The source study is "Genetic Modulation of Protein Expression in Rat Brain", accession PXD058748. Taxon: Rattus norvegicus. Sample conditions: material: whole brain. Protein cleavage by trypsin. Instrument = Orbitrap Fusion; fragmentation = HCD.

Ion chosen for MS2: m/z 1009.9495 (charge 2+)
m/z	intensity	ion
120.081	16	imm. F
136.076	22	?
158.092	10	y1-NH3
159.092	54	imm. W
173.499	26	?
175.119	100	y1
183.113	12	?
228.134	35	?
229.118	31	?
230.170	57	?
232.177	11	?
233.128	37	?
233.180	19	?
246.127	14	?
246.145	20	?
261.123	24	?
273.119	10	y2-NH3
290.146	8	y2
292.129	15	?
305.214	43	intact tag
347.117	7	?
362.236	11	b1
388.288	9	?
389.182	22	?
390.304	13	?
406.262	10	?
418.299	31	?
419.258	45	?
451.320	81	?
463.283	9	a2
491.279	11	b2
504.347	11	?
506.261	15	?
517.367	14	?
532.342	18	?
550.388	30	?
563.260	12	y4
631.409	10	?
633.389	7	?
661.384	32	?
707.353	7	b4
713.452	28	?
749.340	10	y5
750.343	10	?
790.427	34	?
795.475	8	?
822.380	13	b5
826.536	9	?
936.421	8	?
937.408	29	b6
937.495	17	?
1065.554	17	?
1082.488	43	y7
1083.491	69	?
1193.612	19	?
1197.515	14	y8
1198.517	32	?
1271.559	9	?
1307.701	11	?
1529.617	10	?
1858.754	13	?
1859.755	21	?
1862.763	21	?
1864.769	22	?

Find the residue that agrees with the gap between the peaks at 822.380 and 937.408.
That is a gap of 115.028, so it matches aspartate (D) (residue mass 115.027).

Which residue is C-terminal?
R, arginine.

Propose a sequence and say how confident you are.
[+304.2071]-GESEDDFWWC[+57.0215]IDR [99%]